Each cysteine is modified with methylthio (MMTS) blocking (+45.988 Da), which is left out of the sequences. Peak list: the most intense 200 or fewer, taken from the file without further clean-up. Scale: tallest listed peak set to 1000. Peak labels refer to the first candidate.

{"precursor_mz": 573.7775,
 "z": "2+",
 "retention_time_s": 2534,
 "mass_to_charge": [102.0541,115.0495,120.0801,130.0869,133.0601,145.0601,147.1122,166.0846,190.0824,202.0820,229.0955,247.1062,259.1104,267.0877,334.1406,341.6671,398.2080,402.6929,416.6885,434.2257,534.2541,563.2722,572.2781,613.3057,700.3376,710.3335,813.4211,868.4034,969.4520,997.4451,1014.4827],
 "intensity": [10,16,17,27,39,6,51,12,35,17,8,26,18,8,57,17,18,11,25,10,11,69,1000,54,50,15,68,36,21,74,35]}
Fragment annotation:
  115.0495 y2-H2O
  133.0601 y2
  145.0601 internal SG
  190.0824 y3
  202.0820 internal SGG
  229.0955 y4-H2O
  247.1062 y4
  334.1406 y5
  341.6671 b7-H2O 2+
  398.2080 b8-H2O 2+
  534.2541 y7
  613.3057 b6
  700.3376 b7
  813.4211 b8
  1014.4827 b11
Peptide call: RGNDGISISGGGG
Match confidence: 99%
Modifications: none | Elemental formula: C44H75N17O19 | Error: -1.8 ppm | Matched intensity: 25% | Cleavages seen: 6 of 12 | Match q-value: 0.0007 | Neutral mass: 1145.540 Da

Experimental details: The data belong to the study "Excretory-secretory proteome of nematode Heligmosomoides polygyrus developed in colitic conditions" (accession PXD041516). Species of origin: Heligmosomoides polygyrus bakeri. The sample: material: excretory-secretory products; time: L4 stage (6 days post infection). Proteins were cut into peptides with trypsin. Measurements were performed with LTQ Orbitrap Elite as the instrument.